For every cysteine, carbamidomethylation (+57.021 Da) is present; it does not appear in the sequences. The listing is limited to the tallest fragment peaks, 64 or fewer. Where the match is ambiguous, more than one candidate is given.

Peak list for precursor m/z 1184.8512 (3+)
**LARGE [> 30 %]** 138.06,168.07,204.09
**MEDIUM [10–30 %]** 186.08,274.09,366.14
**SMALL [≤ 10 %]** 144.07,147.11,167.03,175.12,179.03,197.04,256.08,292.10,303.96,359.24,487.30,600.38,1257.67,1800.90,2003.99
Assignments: 138.06 = HexNAc fragment oxonium, 144.07 = HexNAc fragment oxonium, 168.07 = HexNAc-2H2O oxonium, 175.12 = y1, 186.08 = HexNAc-H2O oxonium, 204.09 = HexNAc oxonium, 274.09 = NeuAc-H2O oxonium, 292.10 = NeuAc oxonium, 359.24 = y3, 366.14 = HexHexNAc oxonium, 487.30 = y4, 600.38 = y5, 1257.67 = y11, 1800.90 = Y0, 2003.99 = Y1
Leading candidate: AEN[Glycan:HexNAc4Hex4NeuAc1]QTSEAEQLIQAIR
Assignment confidence: highly likely
Not ruled out: nothing close
Matched intensity: 95%
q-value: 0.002
Protein: Fibrinogen gamma chain (FGG, F6W2Y1)
Measured neutral mass: 3551.532 Da
Order not fixed by the main ion series: A1-T5, S6-L11, A14-I15

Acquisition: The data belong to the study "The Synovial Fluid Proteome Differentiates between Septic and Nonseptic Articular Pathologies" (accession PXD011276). Species of origin: Equus caballus. Proteolysis was carried out with trypsin. What were the spectra measured on? Q Exactive.